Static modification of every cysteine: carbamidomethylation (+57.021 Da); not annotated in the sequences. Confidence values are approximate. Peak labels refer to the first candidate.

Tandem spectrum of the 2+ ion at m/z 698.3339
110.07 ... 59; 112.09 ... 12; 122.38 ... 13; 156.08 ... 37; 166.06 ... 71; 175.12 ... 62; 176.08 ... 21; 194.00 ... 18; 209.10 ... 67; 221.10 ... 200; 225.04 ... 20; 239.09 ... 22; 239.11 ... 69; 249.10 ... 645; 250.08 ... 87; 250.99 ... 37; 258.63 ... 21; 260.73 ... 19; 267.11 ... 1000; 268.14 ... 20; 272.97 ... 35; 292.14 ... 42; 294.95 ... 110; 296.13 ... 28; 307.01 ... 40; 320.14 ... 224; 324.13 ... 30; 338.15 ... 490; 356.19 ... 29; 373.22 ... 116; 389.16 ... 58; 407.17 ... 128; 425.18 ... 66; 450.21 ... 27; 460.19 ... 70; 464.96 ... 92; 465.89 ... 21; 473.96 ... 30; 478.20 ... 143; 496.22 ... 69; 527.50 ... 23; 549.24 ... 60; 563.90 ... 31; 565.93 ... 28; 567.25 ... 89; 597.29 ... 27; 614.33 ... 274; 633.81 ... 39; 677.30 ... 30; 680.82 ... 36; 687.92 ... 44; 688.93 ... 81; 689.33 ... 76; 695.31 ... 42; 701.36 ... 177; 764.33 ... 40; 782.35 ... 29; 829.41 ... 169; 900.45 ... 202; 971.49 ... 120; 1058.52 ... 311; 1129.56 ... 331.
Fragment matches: immonium H 110.07, immonium R-17 112.09, y1 175.12, internal HA 209.10, a2 239.11, b2-18 249.10, b2 267.11, internal HAS 296.13, b3-18 320.14, b3 338.15, y3-17 356.19, y3 373.22, b4-18 407.17, b4 425.18, b5-18 478.20, b5 496.22, b6-18 549.24, b6 567.25, y6 614.33, y13(2+) 633.81, b7-18 677.30, p-18(2+) 689.33, b7 695.31, y7 701.36, b8-18 764.33, b8 782.35, y8 829.41, y9 900.45, y10 971.49, y11 1058.52, y12 1129.56
Peptide candidates:
1. EHASAAQSPGSPTR | 0.99
PTMs: none; Formula: C56H90N20O22; Calculated mass: 1394.6539 Da; Cleavages seen: 10 of 13; Source protein: Lamin-B3 (lmnb3.L, P10999); Position in protein: 11-24; Taxon: Xenopus laevis; Measured neutral mass: 1394.653 Da

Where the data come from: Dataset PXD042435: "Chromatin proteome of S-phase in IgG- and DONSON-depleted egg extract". Material from Xenopus laevis was analysed. Recorded for this sample: material: egg extract replicating chromatin; fraction: band 08. The protease here was trypsin. MS used: Orbitrap Fusion Lumos.